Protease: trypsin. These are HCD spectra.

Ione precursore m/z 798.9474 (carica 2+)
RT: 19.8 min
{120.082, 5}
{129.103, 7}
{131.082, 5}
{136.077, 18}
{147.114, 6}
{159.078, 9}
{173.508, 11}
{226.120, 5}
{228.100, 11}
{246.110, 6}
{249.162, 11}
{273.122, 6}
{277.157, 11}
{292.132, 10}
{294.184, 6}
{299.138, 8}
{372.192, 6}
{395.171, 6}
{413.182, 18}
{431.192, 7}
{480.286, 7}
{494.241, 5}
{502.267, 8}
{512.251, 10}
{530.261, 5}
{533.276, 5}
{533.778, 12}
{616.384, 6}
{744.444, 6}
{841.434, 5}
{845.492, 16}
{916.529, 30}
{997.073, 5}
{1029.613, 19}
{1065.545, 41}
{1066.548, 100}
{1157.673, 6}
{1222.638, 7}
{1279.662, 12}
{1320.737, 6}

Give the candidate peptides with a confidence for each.
1. LYYQLATQSGVVVR 99%

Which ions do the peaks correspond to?
136.08 [imm Y], 249.16 [a2+], 273.12 [int QSG], 277.16 [b2+], 372.19 [int QSGV], 616.38 [y6+], 744.44 [y7+], 845.49 [y8+], 916.53 [y9+], 1029.61 [y10+], 1157.67 [y11+], 1320.74 [y12+]

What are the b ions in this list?
b2.

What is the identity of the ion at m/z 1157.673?
Assignment for m/z 1157.673: y11+, i.e. the last 11 residues (QLATQSGVVVR), charge 1+.

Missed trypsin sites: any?
None present.

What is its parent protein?
Histidinol-phosphate aminotransferase (HIS5, P07172), residues 333 to 346.